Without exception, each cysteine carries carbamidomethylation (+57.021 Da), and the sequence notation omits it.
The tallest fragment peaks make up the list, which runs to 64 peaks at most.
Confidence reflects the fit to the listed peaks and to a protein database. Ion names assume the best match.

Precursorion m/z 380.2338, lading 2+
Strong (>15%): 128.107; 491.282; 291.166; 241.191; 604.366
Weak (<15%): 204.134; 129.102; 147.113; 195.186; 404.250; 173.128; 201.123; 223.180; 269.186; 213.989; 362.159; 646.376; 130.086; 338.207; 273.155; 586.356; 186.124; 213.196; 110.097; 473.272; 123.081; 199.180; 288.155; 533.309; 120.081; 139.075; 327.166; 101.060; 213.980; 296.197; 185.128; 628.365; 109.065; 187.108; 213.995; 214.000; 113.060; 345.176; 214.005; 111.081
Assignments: y1 at 147.113; y2 at 204.134; y3 at 291.166; y4 at 404.250; y5 at 491.282; y6 at 604.366; b2 at 269.186; y1-H2O at 129.102; y1-NH3 at 130.086; y2-H2O at 186.124; y2-NH3 at 187.108; y3-H2O at 273.155; y5-H2O at 473.272; y6-H2O at 586.356; b3-H2O at 338.207; a1 at 128.107; a2 at 241.191; internal LS-CO at 173.128; internal LS at 201.123; internal SIS at 288.155; internal SISG at 345.176
Possible peptides: {"[Acetyl]-LLSISGK": 0.40, "[Acetyl]-LLSLSGK": 0.40, "other": 0.20}
Precursor neutral mass: 758.453 Da

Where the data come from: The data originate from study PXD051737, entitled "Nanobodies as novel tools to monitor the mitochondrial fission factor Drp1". Sample from Homo sapiens. Recorded for this sample: strain: U2OS; material: cell lysate pull-down (bound fraction); extract: nanotrap immunoprecipitation. Proteolysis: trypsin. Mass spectrometer: Q Exactive HF. Fragments with a clear isotope pattern were recalculated as singly charged ions.